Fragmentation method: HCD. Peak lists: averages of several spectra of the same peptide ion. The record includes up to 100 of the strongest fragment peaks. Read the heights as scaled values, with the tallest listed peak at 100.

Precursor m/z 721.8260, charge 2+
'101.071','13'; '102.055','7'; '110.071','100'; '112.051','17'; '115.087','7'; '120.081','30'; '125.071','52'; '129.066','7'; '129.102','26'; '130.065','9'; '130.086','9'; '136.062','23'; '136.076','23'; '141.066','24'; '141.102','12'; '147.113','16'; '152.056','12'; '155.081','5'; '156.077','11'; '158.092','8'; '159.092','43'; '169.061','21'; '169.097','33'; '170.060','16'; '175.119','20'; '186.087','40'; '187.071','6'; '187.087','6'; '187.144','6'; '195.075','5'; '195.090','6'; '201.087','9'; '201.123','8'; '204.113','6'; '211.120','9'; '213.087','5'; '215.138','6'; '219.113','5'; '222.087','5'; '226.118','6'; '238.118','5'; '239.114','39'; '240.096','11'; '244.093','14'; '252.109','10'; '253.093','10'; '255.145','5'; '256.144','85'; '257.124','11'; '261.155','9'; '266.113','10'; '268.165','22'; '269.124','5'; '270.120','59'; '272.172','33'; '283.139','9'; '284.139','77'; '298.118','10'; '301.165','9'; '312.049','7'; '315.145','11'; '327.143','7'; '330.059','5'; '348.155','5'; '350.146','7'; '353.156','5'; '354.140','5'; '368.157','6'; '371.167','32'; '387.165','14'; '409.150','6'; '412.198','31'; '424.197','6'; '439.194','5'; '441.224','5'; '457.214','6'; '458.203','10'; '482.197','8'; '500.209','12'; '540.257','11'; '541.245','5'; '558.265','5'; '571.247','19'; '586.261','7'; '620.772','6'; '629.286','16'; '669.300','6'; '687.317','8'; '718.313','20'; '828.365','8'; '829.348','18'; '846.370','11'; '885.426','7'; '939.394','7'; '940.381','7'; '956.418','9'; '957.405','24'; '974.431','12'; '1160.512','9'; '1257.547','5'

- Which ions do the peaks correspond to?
  101.071  imm Q
102.055  imm E
110.071  imm H
120.081  imm F
158.092  a2
159.092  imm W
169.061  b2-NH3
186.087  b2
187.087  b2 M+1
252.109  y2-H2O
253.093  y2-NH3
255.145  a3
266.113  b3-NH3
270.120  y2
283.139  b3
348.155  internal-FAE
350.146  internal-ETH-H2O
353.156  y3-H2O
354.140  y3-NH3
368.157  internal-ETH
371.167  y3
412.198  internal-PWQ
439.194  internal-AETH
482.197  y4-H2O
500.209  y4
540.257  internal-PWQQ
571.247  y5
620.772  y10-NH3++
629.286  y10++
687.317  internal-PWQQF
718.313  y6
828.365  y7-H2O
829.348  y7-NH3
846.370  y7
956.418  y8-H2O
957.405  y8-NH3
974.431  y8
1160.512  y9

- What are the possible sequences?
  ANPWQQFAETHN, 0.99

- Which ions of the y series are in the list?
  y2, y3, y4, y5, y6, y7, y8, y9 and y10.

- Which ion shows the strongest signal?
  m/z 110.071 is assigned as imm H, that is, the immonium ion of histidine.

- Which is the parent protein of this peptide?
  Small ribosomal subunit protein bS1 (rpsA, P0AG67), residues 351 to 362.